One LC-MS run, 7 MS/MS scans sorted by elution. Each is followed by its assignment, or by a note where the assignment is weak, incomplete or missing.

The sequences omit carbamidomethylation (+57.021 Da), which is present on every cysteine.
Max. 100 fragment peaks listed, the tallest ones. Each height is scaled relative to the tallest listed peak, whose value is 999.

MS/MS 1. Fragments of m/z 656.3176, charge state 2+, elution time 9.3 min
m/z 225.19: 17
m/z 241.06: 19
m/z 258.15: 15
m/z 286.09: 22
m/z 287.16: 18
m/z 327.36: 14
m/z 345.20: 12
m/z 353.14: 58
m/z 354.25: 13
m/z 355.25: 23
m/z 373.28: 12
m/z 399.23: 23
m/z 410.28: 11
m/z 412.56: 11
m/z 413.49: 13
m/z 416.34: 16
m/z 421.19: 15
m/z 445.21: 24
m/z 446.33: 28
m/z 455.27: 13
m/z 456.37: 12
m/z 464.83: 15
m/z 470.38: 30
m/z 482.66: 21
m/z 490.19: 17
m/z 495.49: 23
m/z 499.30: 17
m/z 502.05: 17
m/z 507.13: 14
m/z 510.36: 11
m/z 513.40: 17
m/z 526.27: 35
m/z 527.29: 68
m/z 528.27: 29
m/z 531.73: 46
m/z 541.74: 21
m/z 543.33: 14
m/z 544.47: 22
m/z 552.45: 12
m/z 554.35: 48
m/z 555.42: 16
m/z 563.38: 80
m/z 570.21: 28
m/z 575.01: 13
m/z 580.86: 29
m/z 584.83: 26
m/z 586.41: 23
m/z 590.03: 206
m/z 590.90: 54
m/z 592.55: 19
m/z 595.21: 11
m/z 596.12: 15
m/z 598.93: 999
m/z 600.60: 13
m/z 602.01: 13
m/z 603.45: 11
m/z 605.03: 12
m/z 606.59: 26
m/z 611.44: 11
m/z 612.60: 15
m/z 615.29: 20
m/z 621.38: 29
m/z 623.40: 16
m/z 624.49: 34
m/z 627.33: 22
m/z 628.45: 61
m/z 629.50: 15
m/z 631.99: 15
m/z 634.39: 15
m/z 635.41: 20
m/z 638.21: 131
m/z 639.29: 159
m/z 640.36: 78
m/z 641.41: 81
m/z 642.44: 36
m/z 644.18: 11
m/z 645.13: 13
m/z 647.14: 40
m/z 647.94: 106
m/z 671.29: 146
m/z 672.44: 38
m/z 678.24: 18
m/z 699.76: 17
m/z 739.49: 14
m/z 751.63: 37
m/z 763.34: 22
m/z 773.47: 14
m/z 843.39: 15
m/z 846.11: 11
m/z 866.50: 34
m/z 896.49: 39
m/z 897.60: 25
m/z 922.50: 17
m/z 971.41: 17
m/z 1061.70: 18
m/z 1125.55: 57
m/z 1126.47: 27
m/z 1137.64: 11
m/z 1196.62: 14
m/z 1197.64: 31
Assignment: RN[Deamidated]SSPQPQTQAP, 90%; else RNSSPQ[Deamidated]PQTQAP, 5%
Same sequence; the site is what is uncertain.
Molecular formula: C53H86N18O21
Error: -0.6 ppm
Measured neutral mass: 1310.621 Da
Peaks accounted for for the first candidate: 399.23 (y4-NH3), 446.33 (b4), 527.29 (y5-NH3), 528.27 (y5-NH3+i), 544.47 (y5), 590.03 (b11-H2O^2), 598.93 (b11^2), 641.41 (y6), 642.44 (y6+i), 671.29 (b6), 672.44 (b6+i), 866.50 (y8), 896.49 (b8), 897.60 (b8+i), 1125.55 (b10), 1126.47 (b10+i)

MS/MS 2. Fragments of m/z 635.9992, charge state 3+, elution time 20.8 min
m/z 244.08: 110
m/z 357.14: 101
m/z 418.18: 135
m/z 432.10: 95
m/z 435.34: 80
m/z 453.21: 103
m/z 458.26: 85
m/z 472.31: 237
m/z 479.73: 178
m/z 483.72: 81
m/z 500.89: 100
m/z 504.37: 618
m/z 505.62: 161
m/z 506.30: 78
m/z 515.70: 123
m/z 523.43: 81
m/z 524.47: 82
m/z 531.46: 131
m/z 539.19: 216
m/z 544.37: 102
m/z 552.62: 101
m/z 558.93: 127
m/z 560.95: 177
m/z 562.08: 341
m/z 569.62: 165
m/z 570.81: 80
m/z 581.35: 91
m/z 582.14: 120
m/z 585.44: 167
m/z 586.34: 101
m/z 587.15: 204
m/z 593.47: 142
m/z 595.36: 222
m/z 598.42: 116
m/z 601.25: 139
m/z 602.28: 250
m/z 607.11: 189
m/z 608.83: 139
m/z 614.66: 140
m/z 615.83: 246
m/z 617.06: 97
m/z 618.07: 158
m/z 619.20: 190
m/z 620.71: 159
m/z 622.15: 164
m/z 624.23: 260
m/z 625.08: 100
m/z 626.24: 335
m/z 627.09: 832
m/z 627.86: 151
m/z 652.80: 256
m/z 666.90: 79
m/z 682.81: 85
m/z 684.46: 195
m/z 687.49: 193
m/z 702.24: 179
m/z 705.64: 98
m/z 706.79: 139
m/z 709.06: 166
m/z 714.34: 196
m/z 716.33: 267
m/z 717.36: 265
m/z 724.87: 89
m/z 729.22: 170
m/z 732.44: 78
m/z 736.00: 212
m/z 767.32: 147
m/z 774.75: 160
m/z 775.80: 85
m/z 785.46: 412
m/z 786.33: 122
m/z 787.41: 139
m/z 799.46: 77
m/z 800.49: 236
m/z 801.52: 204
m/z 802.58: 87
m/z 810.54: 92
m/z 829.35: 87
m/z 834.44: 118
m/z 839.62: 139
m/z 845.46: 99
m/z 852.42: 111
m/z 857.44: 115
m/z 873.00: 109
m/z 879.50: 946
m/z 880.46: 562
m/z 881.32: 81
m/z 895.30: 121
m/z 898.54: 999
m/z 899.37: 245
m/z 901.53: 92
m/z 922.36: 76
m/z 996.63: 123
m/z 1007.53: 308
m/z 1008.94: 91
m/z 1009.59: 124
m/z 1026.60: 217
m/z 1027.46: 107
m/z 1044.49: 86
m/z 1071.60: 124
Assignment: AERDELAIKYNAINER via the M+1 peak, 99%
Molecular formula: C81H133N25O28
Measured neutral mass: 1904.976 Da (M+1 peak)
Peaks accounted for: 357.14 (b3), 418.18 (y3), 472.31 (b4), 504.37 (y8^2), 560.95 (y9^2), 595.36 (b10^2), 601.25 (b5), 602.28 (y5), 714.34 (b6), 716.33 (y6), 785.46 (b7), 786.33 (b7+i), 879.50 (y7), 880.46 (y7+i), 898.54 (b8), 899.37 (b8+i), 1007.53 (y8), 1026.60 (b9), 1027.46 (b9+i)

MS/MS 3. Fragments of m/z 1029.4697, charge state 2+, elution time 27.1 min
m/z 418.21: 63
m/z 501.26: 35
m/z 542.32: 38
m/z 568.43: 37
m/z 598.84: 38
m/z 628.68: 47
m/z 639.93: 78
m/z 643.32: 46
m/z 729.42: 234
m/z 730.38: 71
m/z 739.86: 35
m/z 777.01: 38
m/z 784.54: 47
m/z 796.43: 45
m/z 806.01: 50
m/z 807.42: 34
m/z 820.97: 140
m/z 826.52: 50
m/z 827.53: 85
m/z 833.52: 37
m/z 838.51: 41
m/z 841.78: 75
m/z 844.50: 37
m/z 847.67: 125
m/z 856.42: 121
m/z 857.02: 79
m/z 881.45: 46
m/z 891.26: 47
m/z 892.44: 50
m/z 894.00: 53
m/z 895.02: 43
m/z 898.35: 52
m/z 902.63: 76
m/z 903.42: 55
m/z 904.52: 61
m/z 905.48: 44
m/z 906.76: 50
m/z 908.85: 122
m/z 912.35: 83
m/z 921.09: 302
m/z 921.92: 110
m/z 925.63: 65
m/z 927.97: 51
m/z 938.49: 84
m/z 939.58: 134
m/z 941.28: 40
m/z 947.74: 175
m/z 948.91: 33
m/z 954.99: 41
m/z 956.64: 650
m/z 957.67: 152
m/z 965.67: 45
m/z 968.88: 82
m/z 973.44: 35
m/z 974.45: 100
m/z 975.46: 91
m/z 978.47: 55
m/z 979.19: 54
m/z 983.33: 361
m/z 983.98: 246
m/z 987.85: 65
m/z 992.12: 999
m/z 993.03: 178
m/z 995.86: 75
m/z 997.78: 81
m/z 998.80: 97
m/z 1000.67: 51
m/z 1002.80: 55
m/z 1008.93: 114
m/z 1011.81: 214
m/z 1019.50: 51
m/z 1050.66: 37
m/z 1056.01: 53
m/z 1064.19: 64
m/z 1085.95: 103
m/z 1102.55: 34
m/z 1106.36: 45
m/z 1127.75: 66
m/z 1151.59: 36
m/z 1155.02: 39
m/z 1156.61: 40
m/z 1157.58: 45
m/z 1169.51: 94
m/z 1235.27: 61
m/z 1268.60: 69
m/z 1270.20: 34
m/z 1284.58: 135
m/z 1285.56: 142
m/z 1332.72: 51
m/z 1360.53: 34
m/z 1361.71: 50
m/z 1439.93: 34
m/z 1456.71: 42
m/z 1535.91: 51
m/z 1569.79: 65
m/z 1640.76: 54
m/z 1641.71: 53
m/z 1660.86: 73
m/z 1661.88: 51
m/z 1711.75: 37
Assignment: RLQN[Deamidated]GEQEEAGAGDLAAEAAG, 70%; else RLQNGEQ[Deamidated]EEAGAGDLAAEAAG, 15%; else RLQ[Deamidated]NGEQEEAGAGDLAAEAAG, 5%
Same sequence; the site is what is uncertain.
Measured neutral mass: 2056.925 Da
Peaks accounted for for the first candidate: 418.21 (y5), 820.97 (b16^2), 827.53 (b7), 902.63 (y11), 921.09 (b18^2), 938.49 (b8-H2O), 939.58 (b8-NH3), 956.64 (b8), 957.67 (b8+i), 973.44 (y12), 983.33 (b20-H2O^2), 992.12 (b20^2), 1102.55 (y13), 1156.61 (b10), 1284.58 (b12), 1456.71 (b14), 1569.79 (b15), 1640.76 (b16), 1641.71 (b16+i), 1660.86 (y18), 1661.88 (y18+i)

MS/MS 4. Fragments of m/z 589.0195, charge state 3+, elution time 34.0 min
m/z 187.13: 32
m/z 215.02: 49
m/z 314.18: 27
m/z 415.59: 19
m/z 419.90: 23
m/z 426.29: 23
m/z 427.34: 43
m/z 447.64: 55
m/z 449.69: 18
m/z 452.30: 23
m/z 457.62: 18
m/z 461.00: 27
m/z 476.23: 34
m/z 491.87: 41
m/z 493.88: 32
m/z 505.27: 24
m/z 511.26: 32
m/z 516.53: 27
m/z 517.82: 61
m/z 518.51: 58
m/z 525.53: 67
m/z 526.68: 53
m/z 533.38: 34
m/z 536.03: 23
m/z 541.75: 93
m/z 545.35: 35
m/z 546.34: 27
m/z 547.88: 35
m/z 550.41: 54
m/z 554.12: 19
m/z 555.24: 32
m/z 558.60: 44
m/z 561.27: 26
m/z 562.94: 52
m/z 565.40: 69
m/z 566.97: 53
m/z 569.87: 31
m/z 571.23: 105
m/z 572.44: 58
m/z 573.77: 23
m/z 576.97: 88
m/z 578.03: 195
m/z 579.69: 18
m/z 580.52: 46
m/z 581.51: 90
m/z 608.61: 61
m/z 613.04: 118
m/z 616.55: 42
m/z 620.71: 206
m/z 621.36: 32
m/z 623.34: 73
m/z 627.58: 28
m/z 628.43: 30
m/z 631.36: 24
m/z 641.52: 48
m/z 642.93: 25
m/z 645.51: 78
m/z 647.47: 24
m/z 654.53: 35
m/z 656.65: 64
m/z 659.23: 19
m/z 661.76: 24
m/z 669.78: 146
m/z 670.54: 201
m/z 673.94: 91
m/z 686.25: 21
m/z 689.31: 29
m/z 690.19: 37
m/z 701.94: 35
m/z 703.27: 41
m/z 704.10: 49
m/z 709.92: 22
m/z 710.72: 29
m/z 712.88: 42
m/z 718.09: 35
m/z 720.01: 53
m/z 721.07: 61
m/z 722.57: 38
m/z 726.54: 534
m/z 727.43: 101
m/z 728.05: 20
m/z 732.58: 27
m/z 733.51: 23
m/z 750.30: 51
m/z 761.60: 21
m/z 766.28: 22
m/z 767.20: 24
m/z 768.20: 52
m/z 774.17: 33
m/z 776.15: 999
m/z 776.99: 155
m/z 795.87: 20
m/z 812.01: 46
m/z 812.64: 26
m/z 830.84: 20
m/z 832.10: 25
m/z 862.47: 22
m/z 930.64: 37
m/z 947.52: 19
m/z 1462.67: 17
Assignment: TLVLVPLLANN[Deamidated]RERR, 55%; else TLVLVPLLAN[Deamidated]NRERR, 15%; else TLVLVPLLANNRER[Deamidated]R, 10%; else TLVLVPLLANNR[Deamidated]ERR, 5%
Same sequence; the site is what is uncertain.
Measured neutral mass: 1764.037 Da
Peaks accounted for for the first candidate: 187.13 (a2), 215.02 (b2), 427.34 (b4), 620.71 (y10^2), 623.34 (b6), 669.78 (y11^2), 726.54 (y12^2), 776.15 (y13^2)

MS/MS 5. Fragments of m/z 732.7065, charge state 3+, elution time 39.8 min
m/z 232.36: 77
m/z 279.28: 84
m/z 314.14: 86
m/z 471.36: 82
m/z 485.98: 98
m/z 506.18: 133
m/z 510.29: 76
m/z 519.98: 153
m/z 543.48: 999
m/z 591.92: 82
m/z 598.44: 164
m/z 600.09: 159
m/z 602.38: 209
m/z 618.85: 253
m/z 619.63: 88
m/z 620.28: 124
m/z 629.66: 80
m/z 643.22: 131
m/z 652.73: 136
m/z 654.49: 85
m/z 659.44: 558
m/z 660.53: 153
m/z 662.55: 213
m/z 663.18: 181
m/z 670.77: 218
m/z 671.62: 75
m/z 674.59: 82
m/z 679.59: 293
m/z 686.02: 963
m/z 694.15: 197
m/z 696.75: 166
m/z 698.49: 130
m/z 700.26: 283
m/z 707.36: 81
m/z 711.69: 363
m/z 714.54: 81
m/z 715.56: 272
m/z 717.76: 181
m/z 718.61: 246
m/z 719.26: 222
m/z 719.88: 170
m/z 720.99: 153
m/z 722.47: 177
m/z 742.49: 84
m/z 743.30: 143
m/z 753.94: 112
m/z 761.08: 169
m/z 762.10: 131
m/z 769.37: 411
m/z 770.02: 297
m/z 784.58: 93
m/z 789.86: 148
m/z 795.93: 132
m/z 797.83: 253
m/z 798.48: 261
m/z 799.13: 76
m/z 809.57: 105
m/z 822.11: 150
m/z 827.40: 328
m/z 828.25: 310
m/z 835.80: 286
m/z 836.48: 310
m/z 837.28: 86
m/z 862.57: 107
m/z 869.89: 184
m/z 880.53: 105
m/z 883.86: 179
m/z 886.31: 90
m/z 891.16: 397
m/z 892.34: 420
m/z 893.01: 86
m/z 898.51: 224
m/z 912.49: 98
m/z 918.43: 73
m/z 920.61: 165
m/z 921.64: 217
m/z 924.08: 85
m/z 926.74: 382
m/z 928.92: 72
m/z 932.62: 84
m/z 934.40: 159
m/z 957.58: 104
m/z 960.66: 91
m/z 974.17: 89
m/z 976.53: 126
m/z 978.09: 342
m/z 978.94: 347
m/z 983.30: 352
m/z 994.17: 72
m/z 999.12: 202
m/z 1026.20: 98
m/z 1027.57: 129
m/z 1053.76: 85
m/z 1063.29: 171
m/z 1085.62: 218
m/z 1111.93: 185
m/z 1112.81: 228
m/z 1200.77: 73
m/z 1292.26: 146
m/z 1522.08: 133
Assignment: AAVN[Deamidated]GLWGKVNPDDVGGEALGR, 95%
Molecular formula: C95H150N28O32
Error: +0.3 ppm
Measured neutral mass: 2195.098 Da
Peaks accounted for: 232.36 (y2), 510.29 (b6-NH3), 543.48 (y11^2), 602.38 (y6), 659.44 (y7), 660.53 (y7+i), 662.55 (b13^2), 719.88 (b14^2), 742.49 (y15^2 or a8), 769.37 (b15^2), 797.83 (b16^2), 835.80 (y16^2), 880.53 (b9-H2O), 891.16 (b18^2), 892.34 (y17^2), 898.51 (b9), 920.61 (y18^2), 926.74 (b19^2), 974.17 (b20-H2O^2), 978.09 (y19^2), 983.30 (b20^2), 1027.57 (y20^2), 1063.29 (y21^2), 1085.62 (y11)

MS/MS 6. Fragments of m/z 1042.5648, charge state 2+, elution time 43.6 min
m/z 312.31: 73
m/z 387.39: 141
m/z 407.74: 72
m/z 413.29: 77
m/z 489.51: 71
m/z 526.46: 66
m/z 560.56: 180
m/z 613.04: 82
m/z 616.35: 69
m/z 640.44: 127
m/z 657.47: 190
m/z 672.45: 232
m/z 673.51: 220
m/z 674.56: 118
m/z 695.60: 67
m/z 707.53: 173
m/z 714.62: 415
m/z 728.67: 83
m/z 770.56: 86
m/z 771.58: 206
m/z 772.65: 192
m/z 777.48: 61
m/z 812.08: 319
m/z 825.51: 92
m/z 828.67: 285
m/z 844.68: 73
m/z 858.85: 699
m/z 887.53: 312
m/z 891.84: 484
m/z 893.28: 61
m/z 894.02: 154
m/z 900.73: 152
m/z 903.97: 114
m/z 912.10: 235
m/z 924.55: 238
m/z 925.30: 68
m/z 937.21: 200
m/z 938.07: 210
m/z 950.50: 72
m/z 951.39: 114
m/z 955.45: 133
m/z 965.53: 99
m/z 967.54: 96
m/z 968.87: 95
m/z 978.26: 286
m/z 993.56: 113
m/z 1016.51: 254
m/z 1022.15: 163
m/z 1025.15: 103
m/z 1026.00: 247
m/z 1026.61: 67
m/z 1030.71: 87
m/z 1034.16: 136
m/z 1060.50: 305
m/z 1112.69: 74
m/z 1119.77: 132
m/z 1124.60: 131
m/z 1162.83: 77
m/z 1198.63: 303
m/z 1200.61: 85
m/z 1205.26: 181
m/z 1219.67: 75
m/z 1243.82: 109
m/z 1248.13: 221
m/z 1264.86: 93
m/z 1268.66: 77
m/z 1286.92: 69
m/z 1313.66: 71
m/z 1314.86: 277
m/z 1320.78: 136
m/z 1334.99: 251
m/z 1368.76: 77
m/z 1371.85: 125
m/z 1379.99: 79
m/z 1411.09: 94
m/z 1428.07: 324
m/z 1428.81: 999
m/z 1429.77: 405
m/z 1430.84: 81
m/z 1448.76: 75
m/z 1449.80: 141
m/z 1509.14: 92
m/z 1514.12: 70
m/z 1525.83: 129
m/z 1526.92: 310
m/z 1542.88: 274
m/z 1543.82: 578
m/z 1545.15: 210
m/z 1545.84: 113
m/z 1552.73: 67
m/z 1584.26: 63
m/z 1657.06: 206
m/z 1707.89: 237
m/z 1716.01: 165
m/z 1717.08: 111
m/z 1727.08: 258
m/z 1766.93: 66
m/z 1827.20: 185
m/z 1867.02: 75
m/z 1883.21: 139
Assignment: VISELNGKNIEDVIAQ[Deamidated]GVGK, 80%
Measured neutral mass: 2083.115 Da
Peaks accounted for: 489.51 (y5), 560.56 (y6), 695.60 (b7-H2O), 828.67 (y16^2), 887.53 (y9), 891.84 (b17^2), 893.28 (y17^2), 955.45 (b9), 1016.51 (y10), 1112.69 (y11-NH3), 1243.82 (y12), 1371.85 (y13), 1428.81 (y14), 1429.77 (y14+i), 1525.83 (y15-NH3), 1542.88 (y15), 1707.89 (b16-NH3), 1766.93 (y17-H2O)

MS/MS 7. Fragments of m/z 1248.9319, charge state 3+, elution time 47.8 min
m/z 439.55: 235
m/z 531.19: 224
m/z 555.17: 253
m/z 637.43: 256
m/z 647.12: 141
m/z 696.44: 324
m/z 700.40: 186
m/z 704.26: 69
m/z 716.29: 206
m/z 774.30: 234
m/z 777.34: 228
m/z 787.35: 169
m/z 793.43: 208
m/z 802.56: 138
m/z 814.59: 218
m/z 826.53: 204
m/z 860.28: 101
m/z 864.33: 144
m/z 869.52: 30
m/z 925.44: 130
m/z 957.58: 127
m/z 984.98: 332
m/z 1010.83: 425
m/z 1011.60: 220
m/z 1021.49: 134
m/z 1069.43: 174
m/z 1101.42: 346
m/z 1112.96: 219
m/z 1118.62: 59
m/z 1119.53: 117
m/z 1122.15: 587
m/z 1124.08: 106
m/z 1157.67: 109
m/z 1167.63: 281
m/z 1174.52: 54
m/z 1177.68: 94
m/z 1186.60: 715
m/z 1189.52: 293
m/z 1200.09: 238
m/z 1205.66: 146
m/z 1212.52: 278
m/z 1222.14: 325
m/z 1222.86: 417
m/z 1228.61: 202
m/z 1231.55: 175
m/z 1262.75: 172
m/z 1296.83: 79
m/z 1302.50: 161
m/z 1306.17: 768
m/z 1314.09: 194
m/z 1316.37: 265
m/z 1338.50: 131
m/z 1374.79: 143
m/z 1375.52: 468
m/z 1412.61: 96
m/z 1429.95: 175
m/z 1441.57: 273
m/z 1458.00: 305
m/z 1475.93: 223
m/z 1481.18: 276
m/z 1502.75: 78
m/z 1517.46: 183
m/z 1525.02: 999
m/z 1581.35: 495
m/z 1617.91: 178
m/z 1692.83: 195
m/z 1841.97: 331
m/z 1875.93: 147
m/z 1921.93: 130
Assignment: VCN[Deamidated]PIISGLYQGAGAPGAGGFGAQAPKGGSGSGPTIEEVD, 25%; else VCNPIISGLYQ[Deamidated]GAGAPGAGGFGAQAPKGGSGSGPTIEEVD, 5%
Same sequence; the site is what is uncertain.
Measured neutral mass: 3743.774 Da
Peaks accounted for for the first candidate: 802.56 (y7), 1118.62 (b10), 1122.15 (y25^2), 1157.67 (y26^2), 1228.61 (b11-H2O), 1314.09 (y30^2), 1374.79 (b13), 1412.61 (y15-NH3), 1481.18 (y33^2), 1502.75 (b15), 1841.97 (b20)

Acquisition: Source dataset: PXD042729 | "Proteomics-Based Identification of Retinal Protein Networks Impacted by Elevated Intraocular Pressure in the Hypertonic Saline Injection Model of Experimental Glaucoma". The origin of the sample is Rattus norvegicus. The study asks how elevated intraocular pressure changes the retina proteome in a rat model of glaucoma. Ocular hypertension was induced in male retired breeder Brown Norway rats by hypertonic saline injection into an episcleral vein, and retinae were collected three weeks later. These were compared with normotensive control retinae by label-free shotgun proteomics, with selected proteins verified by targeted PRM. Experimental condition: strain: Brown Norway; material: retina; health: ocular hypertension; treatment: hypertonic saline episcleral vein injection; time: 3 weeks after ocular hypertension. The digest was prepared with trypsin. MS/MS acquired on LTQ Orbitrap Velos. Fragment masses are of low resolution, good to about 0.5 m/z.